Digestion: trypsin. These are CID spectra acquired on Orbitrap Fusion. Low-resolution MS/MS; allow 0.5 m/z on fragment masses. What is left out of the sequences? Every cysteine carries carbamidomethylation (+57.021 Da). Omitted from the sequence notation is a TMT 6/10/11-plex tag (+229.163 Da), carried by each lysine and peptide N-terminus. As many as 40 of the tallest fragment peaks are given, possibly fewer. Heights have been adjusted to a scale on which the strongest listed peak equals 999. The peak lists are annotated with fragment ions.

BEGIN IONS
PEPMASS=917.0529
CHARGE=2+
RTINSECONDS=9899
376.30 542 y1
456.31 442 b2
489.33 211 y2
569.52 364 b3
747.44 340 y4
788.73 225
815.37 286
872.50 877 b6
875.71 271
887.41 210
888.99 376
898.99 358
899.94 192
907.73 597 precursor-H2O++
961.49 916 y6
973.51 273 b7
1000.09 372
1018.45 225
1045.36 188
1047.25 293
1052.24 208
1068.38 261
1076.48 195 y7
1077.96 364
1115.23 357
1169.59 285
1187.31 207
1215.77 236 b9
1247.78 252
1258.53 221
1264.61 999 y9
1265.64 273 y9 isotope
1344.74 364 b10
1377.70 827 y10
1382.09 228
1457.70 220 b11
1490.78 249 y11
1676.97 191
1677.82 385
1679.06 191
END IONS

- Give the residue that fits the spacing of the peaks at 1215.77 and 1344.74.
  Gap of 128.97 observed, consistent with residue mass 129.04 for glutamate (E).

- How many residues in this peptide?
  12 residues in total.

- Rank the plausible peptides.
  1) LILSTDTLEELK (0.99)